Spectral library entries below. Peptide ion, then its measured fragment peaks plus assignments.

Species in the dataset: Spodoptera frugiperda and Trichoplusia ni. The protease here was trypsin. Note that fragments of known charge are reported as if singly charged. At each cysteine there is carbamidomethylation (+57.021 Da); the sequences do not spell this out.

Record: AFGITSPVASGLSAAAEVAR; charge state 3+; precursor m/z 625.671
120.081	16	imm(F)
131.081	3	int. AS-CO
136.076	23	?
143.082	3	int. AA
143.118	8	int. GI-CO
159.076	3	int. AS
169.133	9	int. PV-CO
171.113	3	int. GI
175.119	12	y1
178.209	5	?
191.118	30	a2
197.129	7	int. PV
219.113	19	b2
240.135	2	int. VAS-H2O
246.158	6	y2
254.149	3	?
258.108	3	?
258.144	2	int. VAS
268.166	9	int. PVA
273.156	2	y5++
276.135	22	b3
345.225	16	y3
361.223	12	a4
389.219	3	b4
456.251	3	?
460.241	2	?
474.269	24	y4
483.181	2	?
485.757	3	?
490.266	3	b5
518.315	3	?
545.305	52	y5
559.290	7	b6-H2O
577.301	8	b6
582.305	4	?
596.265	2	?
616.342	88	y6
633.333	6	?
662.586	2	?
685.375	2	?
687.381	56	y7
697.335	6	?
734.381	19	?
768.122	2	?
773.432	4	?
774.411	100	y8
798.388	20	?
799.377	10	?
833.452	7	?
844.458	3	b9
887.498	10	y9
897.450	10	?
926.496	3	?
944.516	27	y10
956.388	7	?
970.500	13	b11-H2O
988.510	17	b11
1031.542	37	y11
1047.809	2	?
1084.572	3	y12-H2O
1102.580	31	y12
1201.660	6	y13
1298.724	6	?
1299.713	12	?
Chance of being right: 99%

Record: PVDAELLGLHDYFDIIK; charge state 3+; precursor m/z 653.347
120.081	5	imm(F)
129.102	13	y1-H2O
130.086	15	y1-NH3
133.086	12	?
136.076	14	imm(Y)
147.113	29	y1
159.077	5	int. DA-CO
169.134	100	a2
169.333	4	?
187.072	5	int. DA
197.128	27	b2
225.045	3	?
240.343	4	?
260.197	21	y2
261.091	4	?
266.187	90	?
281.127	5	?
299.061	5	?
312.155	27	b3
316.113	26	int. DAE
343.023	4	?
356.072	6	?
357.070	13	?
359.030	23	?
361.025	25	?
373.285	4	y3
383.193	7	b4
388.187	4	?
429.090	10	?
429.198	7	int. DAEL
431.089	23	?
485.239	5	?
512.238	5	b5
526.272	5	?
571.798	4	b11-H2O++
589.302	5	?
635.375	5	y5
667.863	6	?
788.427	5	y13++
791.335	5	?
793.376	16	b14++
798.426	7	y6
848.371	9	?
881.452	40	y15++
881.975	10	?
913.465	16	y7
932.007	6	?
961.447	19	?
1050.520	36	y8
1074.531	18	?
1163.583	5	?
1220.631	60	y10
1306.594	19	?
1333.720	29	y11
1389.639	46	?
1502.735	5	?
1860.984	12	y16
Chance of being right: 99%